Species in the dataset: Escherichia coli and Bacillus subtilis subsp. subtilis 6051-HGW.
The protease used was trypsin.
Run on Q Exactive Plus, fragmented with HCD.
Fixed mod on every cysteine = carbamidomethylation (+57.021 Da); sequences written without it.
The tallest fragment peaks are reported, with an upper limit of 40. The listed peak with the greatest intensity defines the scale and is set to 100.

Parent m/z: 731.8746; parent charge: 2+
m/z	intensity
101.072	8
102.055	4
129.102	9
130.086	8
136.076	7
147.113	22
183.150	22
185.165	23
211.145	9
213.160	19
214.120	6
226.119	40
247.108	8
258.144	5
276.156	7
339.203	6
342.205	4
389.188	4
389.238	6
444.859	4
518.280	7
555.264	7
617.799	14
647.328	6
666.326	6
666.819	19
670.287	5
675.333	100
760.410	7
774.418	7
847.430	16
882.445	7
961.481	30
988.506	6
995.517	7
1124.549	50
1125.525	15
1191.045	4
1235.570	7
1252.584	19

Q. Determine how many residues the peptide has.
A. Residue count: 12.

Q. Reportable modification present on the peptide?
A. Modifications to report: none.

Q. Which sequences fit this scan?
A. LPQYNSLEELEK (prob. 99%)

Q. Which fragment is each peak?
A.
* 675.33 = y11++
* 1124.55 = y9
* 226.12 = int. PQ
* 961.48 = y8
* 147.11 = y1
* 183.15 = a2
* 666.82 = y11-NH3++
* 847.43 = y7
* 617.80 = y10-H2O++
* 211.15 = b2
* 129.10 = y1-H2O
* 101.07 = imm(Q)
* 130.09 = y1-NH3
* 1235.57 = y10-NH3
* 760.41 = y6
* 276.16 = y2
* 518.28 = y4
* 136.08 = imm(Y)
* 647.33 = y5
* 666.33 = y11-H2O++
* 389.24 = y3
* 339.20 = b3
* 258.14 = y2-H2O
* 102.06 = imm(E)

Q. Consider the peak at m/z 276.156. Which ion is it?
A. You are looking at y2 at m/z 276.156, which corresponds to the last 2 residues (EK), charge 1+.

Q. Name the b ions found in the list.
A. b2 and b3.

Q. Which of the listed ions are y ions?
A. y1, y2, y3, y4, y5, y6, y7, y8, y9 and y11.